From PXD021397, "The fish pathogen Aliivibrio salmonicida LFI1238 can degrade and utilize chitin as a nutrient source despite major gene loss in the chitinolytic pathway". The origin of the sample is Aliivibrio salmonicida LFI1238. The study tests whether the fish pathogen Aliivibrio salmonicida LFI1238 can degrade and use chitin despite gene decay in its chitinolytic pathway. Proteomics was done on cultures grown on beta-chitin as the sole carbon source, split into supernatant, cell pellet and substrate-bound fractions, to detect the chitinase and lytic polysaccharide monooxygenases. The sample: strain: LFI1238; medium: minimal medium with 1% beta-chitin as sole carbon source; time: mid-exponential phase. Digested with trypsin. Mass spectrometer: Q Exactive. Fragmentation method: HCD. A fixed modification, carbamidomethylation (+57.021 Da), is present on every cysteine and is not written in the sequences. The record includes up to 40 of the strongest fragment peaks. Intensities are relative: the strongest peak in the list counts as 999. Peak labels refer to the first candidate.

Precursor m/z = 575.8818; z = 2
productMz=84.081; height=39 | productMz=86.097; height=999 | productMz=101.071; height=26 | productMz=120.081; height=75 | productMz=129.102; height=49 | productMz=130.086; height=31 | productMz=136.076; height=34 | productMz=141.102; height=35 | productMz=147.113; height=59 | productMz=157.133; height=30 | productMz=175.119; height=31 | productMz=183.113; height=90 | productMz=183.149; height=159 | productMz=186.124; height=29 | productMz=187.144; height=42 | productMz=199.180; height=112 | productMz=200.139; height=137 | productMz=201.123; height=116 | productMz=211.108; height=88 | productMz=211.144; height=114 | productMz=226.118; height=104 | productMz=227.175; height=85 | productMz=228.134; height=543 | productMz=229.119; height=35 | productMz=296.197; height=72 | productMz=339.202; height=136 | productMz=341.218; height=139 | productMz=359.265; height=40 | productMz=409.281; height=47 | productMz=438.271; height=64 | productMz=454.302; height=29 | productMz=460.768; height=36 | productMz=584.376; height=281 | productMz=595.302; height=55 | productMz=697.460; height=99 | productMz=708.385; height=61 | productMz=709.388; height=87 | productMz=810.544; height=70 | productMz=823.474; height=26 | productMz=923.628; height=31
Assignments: 84.081 (immonium K-NH3) | 86.097 (immonium L/I) | 101.071 (immonium Q) | 129.102 (y1-H2O+) | 130.086 (y1-NH3+) | 147.113 (y1+) | 183.149 (int. IP-CO) | 199.180 (int. IL-CO) | 200.139 (a2+) | 211.108 (b2-NH3+) | 211.144 (int. IP) | 226.118 (int. PQ) | 227.175 (int. IL) | 228.134 (b2+) | 339.202 (int. IPQ) | 341.218 (b3+) | 359.265 (y3+) | 438.271 (int. PQLV) | 454.302 (b4+) | 584.376 (y5+) | 697.460 (y6+) | 810.544 (y7+) | 923.628 (y8+)
Best candidate: INILIPQLVK (prob. 99%)
Modifications: none; Molecular formula: C55H99N13O13; From protein: Protein translocase subunit SecA (secA, B6ELG8); Species: Aliivibrio salmonicida; Measured neutral mass: 1149.749 Da; Stretches of unproven order: I1-N2, P6-Q7, L8-V9